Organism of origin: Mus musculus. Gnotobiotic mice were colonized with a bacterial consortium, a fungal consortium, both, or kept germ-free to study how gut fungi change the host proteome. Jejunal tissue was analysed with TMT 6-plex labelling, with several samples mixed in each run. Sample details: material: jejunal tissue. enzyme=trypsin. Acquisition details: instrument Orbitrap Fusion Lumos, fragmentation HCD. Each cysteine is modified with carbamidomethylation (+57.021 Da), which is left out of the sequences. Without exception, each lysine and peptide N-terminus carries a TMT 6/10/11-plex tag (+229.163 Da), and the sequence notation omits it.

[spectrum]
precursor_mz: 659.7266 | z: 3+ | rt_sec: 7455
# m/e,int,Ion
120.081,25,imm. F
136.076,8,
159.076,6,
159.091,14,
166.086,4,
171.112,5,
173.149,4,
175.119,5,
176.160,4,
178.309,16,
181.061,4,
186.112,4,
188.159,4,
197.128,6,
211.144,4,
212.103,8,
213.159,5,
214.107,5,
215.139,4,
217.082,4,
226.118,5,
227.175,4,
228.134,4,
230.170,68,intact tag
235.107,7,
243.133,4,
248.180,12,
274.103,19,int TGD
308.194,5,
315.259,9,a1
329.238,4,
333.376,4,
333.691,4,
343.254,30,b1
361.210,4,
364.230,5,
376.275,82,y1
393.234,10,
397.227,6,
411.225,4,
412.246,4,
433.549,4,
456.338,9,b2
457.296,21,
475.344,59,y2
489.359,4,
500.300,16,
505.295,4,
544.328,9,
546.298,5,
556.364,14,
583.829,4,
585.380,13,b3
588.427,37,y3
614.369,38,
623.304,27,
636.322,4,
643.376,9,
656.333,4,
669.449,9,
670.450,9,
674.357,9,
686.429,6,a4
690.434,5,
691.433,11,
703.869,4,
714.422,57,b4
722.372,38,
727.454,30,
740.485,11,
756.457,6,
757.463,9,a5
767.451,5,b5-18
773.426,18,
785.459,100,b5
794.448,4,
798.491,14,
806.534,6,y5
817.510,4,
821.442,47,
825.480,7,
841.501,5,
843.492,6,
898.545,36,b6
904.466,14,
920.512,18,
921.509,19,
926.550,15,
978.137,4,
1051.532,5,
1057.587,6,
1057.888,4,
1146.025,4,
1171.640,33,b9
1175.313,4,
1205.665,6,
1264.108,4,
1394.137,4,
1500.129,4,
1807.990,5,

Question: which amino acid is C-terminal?
Lysine (K)

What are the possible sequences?
ILEEAITGDFALVK
Est. probability: 99%
Next best: none found